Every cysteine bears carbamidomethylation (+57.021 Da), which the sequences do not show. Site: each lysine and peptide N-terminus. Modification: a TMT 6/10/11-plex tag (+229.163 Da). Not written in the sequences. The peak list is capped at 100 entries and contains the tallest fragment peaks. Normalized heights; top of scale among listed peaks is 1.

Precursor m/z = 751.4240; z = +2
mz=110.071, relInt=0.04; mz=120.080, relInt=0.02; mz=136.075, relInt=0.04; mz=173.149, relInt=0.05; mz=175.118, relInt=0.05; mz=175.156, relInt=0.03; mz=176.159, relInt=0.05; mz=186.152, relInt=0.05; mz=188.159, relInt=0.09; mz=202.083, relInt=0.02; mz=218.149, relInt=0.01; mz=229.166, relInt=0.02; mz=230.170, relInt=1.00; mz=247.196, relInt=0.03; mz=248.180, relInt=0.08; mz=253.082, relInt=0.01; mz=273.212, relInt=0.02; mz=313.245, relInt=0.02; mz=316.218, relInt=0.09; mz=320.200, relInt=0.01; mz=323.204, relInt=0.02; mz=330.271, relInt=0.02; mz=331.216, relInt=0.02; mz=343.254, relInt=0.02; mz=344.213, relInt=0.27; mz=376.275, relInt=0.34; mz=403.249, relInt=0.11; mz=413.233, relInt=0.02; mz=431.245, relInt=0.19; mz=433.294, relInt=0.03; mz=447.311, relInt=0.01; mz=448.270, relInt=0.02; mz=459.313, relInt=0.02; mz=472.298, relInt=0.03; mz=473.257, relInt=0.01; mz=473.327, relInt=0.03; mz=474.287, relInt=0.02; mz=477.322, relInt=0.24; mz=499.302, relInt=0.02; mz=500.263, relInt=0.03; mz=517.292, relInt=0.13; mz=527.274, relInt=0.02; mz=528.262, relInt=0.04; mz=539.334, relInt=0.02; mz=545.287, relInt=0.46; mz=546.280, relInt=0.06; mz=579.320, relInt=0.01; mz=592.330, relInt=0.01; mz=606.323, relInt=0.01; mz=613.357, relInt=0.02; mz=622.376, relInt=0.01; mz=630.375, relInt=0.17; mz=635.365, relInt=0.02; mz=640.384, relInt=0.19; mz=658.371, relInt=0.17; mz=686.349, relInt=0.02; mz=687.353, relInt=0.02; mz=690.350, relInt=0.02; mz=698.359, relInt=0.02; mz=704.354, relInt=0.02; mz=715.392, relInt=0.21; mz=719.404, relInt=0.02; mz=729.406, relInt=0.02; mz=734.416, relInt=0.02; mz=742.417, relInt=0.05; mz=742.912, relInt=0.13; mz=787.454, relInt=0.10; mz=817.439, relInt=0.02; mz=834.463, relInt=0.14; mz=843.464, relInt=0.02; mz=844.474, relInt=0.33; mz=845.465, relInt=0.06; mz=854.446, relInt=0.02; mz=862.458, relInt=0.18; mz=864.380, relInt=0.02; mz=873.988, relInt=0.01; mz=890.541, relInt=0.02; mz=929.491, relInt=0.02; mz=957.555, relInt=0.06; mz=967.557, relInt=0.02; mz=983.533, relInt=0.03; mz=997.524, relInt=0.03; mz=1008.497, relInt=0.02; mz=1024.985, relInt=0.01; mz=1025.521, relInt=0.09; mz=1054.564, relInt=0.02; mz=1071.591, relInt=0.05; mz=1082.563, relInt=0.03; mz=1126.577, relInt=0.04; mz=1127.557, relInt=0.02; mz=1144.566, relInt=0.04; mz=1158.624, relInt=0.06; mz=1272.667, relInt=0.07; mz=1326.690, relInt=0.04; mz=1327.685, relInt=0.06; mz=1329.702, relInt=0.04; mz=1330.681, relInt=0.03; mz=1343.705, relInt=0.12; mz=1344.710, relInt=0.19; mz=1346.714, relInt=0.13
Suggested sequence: NSNIGFYTK
Reliability: 0.99
Error: -0.5 ppm; Matched intensity: 69%; Bond coverage: 8 of 8; Stretches of unproven order: none
Fragment ions:
* 376.275 = y1+ +K
* 477.322 = y2+ +T
* 640.384 = y3+ +Y
* 787.454 = y4+ +F
* 844.474 = y5+ +G
* 957.555 = y6+ +I
* 1158.624 = y8+ +SN
* 344.213 = b1+ +N
* 431.245 = b2+ +S
* 545.287 = b3+ +N
* 658.371 = b4+ +I
* 715.392 = b5+ +G
* 862.458 = b6+ +F
* 1025.521 = b7+ +Y
* 1126.577 = b8+ +T
* 459.313 = y2-H2O+
* 622.376 = y3-H2O+
* 413.233 = b2-H2O+
* 527.274 = b3-H2O+
* 528.262 = b3-NH3+
* 698.359 = b5-NH3+
* 1008.497 = b7-NH3+
* 316.218 = a1+
* 403.249 = a2+
* 517.292 = a3+
* 630.375 = a4+
* 834.463 = a6+
* 997.524 = a7+
* 742.417 = precursor-H2O++
* 742.912 = precursor-NH3++
* 202.083 = internal-SN
* 120.080 = imm F
* 136.075 = imm Y
* 230.170 = cleaved tag

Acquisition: Species listed for the study: Homo sapiens and Mus musculus. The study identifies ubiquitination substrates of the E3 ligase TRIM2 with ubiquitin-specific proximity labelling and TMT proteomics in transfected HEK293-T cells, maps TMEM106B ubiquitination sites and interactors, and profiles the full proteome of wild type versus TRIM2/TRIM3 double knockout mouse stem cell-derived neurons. The sample: method: TMT isobaric labelling, high pH reversed-phase fractionation, nanoLC-MS/MS DDA; fraction: fraction 3. Digestion protease: trypsin. Fragmentation mode: HCD.